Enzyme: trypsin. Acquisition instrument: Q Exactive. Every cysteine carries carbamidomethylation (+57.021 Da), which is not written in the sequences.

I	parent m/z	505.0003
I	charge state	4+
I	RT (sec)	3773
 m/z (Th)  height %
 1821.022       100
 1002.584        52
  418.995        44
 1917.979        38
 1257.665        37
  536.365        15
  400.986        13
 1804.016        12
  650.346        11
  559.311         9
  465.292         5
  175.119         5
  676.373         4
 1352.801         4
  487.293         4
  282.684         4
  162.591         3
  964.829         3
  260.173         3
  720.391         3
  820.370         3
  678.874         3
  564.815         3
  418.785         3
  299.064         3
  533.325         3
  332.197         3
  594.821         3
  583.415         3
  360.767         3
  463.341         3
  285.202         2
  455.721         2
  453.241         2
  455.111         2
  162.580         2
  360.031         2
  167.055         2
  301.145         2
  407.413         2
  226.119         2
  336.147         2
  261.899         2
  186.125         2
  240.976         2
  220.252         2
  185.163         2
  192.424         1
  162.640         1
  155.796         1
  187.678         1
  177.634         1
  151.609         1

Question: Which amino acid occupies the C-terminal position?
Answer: Arginine, written R.

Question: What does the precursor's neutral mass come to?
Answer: By the relation M = (m/z − 1.00728) × 4, M is 2015.972 Da.

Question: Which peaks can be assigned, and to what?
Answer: 175.119 = y(1), 676.373 = y(6), 1002.584 = y(9), 559.311 = y(10)^2, 594.821 = y(11)^2, 285.202 = b(2), 1257.665 = y(12)-H3PO4, 678.874 = y(13)-H3PO4^2, 465.292 = b(4)-H3PO4, 282.684 = b(5)-H3PO4^2

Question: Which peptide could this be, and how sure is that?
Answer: RKPT(ph)VS(ph)ADGRLPFSVAR
Match probability: 0.99

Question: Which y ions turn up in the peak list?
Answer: y1, y6, y9, y10 and y11.